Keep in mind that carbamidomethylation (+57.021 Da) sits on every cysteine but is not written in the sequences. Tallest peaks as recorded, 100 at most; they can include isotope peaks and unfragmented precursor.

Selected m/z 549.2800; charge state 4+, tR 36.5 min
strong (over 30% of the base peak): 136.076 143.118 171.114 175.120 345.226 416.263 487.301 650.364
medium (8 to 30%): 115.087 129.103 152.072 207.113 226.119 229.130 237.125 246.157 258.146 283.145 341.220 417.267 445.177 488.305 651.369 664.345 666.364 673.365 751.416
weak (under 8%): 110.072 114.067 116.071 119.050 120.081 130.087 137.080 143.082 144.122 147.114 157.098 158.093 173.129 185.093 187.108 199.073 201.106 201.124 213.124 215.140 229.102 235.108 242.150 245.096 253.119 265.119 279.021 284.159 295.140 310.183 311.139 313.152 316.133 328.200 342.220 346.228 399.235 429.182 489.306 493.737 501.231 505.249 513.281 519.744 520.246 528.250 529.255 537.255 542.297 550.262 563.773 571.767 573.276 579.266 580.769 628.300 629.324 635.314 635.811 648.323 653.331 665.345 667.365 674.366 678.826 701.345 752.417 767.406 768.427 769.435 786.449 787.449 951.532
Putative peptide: AVSPQSTKPM[Oxidation]AESITYAAVAR
Estimated confidence: 90%
Other possibilities: none
Modified residues: oxidation on M10
Calculated monoisotopic mass: 2193.1100 Da
Precursor mass error: -8.7 ppm
Explained intensity: 75%
Backbone bonds with an ion: 10 of 20
Protein: Leukocyte-associated immunoglobulin-like receptor 1 (LAIR1, Q6GTX8)
Residues: 266-286
Observed mass: 2193.091 Da
Annotation: internal-AA-CO at 115.087, immonium Y at 136.076, immonium Y iso1 at 137.080, internal-AA at 143.082, a2+ at 143.118, a2+ iso1 at 144.122, internal-SP-CO at 157.098, y1-NH3+ at 158.093, b2+ at 171.114, internal-SI-CO at 173.129, y1+ at 175.120, internal-SP at 185.093, internal-VS at 187.108, internal-SI at 201.124, internal-YA-CO at 207.113, internal-IT at 215.140, internal-PQ at 226.119, y2-NH3+ at 229.130, internal-YA at 235.108, internal-TY-CO at 237.125, internal-AAV at 242.150, internal-PM[Oxidation] at 245.096, y2+ at 246.157, b3+ at 258.146, internal-TY at 265.119, internal-VSP at 284.159, internal-SPQ-H2O at 295.140, internal-SPQ at 313.152, internal-PM[Oxidation]A at 316.133, y3-NH3+ at 328.200, y3+ at 345.226, y3+ iso1 at 346.228, y4-NH3+ at 399.235, y4+ at 416.263, y4+ iso1 at 417.267, internal-PM[Oxidation]AE at 445.177, y5+ at 487.301, y5+ iso1 at 488.305, y5+ iso2 at 489.306, internal-PQSTK at 542.297, y6+ at 650.364, y6+ iso1 at 651.369, b7-H2O+ at 653.331, y7+ at 751.416, y7+ iso1 at 752.417, y9+ at 951.532

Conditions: The origin of the sample is Homo sapiens. The sample was digested using trypsin. Fragmentation type: HCD.